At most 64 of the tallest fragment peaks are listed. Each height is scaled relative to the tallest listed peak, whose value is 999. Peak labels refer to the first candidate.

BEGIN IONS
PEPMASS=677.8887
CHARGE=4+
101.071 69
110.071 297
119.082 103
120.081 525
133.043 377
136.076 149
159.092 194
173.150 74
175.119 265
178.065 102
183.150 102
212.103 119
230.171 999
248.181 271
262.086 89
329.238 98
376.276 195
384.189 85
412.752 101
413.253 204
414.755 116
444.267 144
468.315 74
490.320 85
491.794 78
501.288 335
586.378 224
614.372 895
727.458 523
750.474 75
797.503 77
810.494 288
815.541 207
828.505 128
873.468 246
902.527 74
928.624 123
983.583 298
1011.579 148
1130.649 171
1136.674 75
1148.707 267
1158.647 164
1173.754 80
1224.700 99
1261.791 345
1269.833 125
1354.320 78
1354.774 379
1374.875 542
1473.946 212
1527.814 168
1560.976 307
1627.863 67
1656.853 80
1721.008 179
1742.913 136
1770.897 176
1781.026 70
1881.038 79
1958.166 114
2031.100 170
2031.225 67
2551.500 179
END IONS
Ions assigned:
m/z 133.043: immonium C(cam)
m/z 230.171: tag ion
m/z 329.238: b1
m/z 444.267: b2
m/z 501.288: b3
m/z 586.378: a4
m/z 614.372: b4
m/z 727.458: b5
m/z 810.494: b6-H2O
m/z 828.505: b6
m/z 1148.707: y6
m/z 1261.791: y7
m/z 1354.774: precursor²⁺
m/z 1374.875: y8
m/z 1473.946: y9
m/z 1560.976: y10
m/z 1721.008: y11
m/z 1881.038: y12
Matches:
1. (tmt)-VDGLLTC(cam)C(cam)SVLINK(tmt)K(tmt)VDS 0.99
Mods: a TMT 6/10/11-plex tag on the N-terminus, carbamidomethylation on C7, carbamidomethylation on C8, a TMT 6/10/11-plex tag on K14 and a TMT 6/10/11-plex tag on K15
Formula: C109[13C]12H209N26[15N]3O35S2
Monoisotopic mass: 2707.5221 Da
Share of listed intensity explained: 49%
Cleavages seen: 12 of 17
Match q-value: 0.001
Protein: N(G),N(G)-dimethylarginine dimethylaminohydrolase 1 (DDAH1, O94760)
Residues whose order the peaks leave open: N13-S18

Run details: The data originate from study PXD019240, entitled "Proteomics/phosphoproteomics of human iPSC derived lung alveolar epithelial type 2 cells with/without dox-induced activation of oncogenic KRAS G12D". The sample material stems from Homo sapiens. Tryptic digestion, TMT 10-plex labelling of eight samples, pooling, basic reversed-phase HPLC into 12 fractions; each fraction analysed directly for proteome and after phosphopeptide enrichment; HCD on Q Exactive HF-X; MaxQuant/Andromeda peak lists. The sample: strain: iPSC line with NKX2-1 GFP and SFTPC tdTomato reporters; material: iPSC-derived alveolar epithelial type 2 cells; genotype: doxycycline-inducible KRAS G12D in AAVS1; extract: whole proteome; tmt mix: doxycycline vs vehicle. The digesting enzyme was trypsin. The measurements were made on Q Exactive HF-X. These are deconvoluted peaks, so an ion of higher charge, the precursor included, can appear at its 1+ m/z.